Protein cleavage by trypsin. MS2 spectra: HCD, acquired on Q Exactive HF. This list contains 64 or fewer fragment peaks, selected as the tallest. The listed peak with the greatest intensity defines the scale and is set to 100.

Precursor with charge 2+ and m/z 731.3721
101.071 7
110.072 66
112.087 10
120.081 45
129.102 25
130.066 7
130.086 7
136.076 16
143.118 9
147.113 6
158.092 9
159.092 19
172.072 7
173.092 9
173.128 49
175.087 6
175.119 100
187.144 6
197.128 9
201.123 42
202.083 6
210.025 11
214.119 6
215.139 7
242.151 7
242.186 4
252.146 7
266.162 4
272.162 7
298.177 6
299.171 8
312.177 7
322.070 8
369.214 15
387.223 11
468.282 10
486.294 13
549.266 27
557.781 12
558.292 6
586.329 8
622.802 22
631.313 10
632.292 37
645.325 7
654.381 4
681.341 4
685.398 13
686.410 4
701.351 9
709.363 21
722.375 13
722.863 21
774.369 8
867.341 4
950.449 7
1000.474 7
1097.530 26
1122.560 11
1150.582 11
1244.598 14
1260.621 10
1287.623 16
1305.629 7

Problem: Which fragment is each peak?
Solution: y_1 at 175.119 | y_2 at 312.177 | y_4 at 645.325 | y_5 at 774.369 | y_8 2+ at 557.781 | y_9 2+ at 631.313 | b_2 at 201.123 | b_10 at 1287.623 | y_1-NH3 at 158.092 | y_7-NH3 at 1000.474 | y_8-NH3 at 1097.530 | y_8-NH3 2+ at 549.266 | y_9-NH3 at 1244.598 | y_9-NH3 2+ at 622.802 | a_2 at 173.128 | prec-NH3 2+ at 722.863 | imm. H at 110.072 | imm. R-NH3 at 112.087 | imm. F at 120.081 | imm. W at 159.092

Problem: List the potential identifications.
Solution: TVFPSREFWHR
Certainty: 99%
Close rivals: nothing close

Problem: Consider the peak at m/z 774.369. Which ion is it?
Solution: The ion at m/z 774.369 is y_5, corresponding to the last 5 residues (EFWHR), charge 1+.